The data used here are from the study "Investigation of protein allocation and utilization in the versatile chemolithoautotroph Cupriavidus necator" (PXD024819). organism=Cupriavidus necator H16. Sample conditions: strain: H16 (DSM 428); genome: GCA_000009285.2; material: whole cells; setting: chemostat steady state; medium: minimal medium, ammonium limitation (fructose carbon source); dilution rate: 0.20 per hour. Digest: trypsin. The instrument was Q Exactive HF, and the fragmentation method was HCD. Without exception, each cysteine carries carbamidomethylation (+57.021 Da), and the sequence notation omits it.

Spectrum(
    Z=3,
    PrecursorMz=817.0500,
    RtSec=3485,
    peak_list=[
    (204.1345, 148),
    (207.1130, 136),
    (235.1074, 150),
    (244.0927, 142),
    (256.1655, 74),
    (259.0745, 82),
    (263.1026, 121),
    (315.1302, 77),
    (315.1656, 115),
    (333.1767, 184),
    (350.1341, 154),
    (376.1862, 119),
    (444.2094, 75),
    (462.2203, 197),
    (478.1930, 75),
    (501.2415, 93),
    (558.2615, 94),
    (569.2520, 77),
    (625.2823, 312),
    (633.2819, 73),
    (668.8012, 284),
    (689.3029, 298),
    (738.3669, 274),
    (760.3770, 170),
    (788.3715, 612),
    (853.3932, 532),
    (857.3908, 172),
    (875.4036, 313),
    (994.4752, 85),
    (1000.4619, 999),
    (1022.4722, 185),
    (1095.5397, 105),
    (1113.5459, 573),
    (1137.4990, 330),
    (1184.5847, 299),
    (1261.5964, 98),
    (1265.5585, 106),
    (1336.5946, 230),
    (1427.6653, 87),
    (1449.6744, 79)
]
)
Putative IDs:
#1 SREQGMVSFDQALFDLYEEGK | 0.99
Mods: none; Formula: C107H161N27O37S; Theoretical neutral mass: 2448.1267 Da; Protein match: PilT/PilU family type 4a pilus ATPase (pilU, Q0K743); Location: 317-337; Residues whose order the peaks leave open: S1-Q4, G20-K21
Assigned peaks: 204.1345: y2 | 207.1130: SF-CO internal | 235.1074: SF internal | 244.0927: DQ internal | 263.1026: FD internal | 315.1302: EQG internal | 315.1656: y3-H2O | 333.1767: y3 | 350.1341: SFD internal | 376.1862: LFD internal | 444.2094: y4-H2O | 462.2203: y4 | 478.1930: SFDQ internal | 501.2415: b4 | 558.2615: b5 | 569.2520: b10++ | 625.2823: y5 | 633.2819: b11++ | 668.8012: b12++ | 689.3029: b6 | 738.3669: y6 | 760.3770: a7 | 788.3715: b7 | 853.3932: y7 | 857.3908: b8-H2O | 875.4036: b8 | 994.4752: a9 | 1000.4619: y8 | 1022.4722: b9 | 1095.5397: y9-H2O | 1113.5459: y9 | 1137.4990: b10 | 1184.5847: y10 | 1265.5585: b11 | 1336.5946: b12 | 1427.6653: y12 | 1449.6744: b13